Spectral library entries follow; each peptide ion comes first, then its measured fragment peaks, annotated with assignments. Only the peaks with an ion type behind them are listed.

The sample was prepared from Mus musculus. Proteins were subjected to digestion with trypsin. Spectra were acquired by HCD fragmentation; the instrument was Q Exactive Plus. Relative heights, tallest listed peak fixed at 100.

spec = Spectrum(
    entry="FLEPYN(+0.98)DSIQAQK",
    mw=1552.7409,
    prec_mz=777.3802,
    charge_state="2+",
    data=[(120.081, 61, "immonium F"), (129.102, 15, "y(1)-H2O"), (130.086, 12, "y(1)-NH3"), (136.076, 37, "immonium Y"), (147.113, 18, "y(1)"), (233.164, 100, "a(2)"), (261.159, 49, "b(2)"), (275.171, 6, "y(2)"), (346.209, 12, "y(3)"), (376.150, 8, "int. PYN(+0.98)"), (390.204, 6, "b(3)"), (457.240, 9, "y(4)-NH3"), (474.267, 15, "y(4)"), (491.176, 13, "int. PYN(+0.98)D"), (582.780, 23, "y(10)(2+)"), (674.383, 12, "y(6)"), (789.415, 14, "y(7)"), (904.436, 22, "y(8)"), (1067.500, 19, "y(9)"), (1164.551, 59, "y(10)")]
)
Confidence in the match: 99%

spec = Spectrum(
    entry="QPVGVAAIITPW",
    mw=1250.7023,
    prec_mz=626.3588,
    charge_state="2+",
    data=[(159.091, 3, "immonium W"), (171.112, 3, "int. VA"), (197.128, 2, "int. PV"), (199.107, 3, "int. TP"), (205.096, 14, "y(1)"), (215.139, 2, "int. IT"), (256.166, 2, "int. VGV"), (299.170, 3, "int. GVAA"), (302.149, 100, "y(2)"), (325.185, 2, "b(3)"), (353.217, 3, "int. PVGV"), (365.180, 7, "b(4)-NH3"), (403.197, 7, "y(3)"), (424.254, 2, "int. PVGVA"), (463.265, 2, "b(5)-H2O"), (464.249, 13, "b(5)-NH3"), (495.291, 6, "int. PVGVAA"), (534.301, 2, "b(6)-H2O"), (535.286, 14, "b(6)-NH3"), (552.311, 3, "b(6)"), (605.338, 6, "b(7)-H2O"), (606.323, 9, "b(7)-NH3"), (623.349, 8, "b(7)"), (718.424, 7, "b(8)-H2O"), (736.433, 8, "b(8)"), (831.508, 4, "b(9)-H2O"), (932.557, 2, "b(10)-H2O")]
)
Confidence in the match: 99%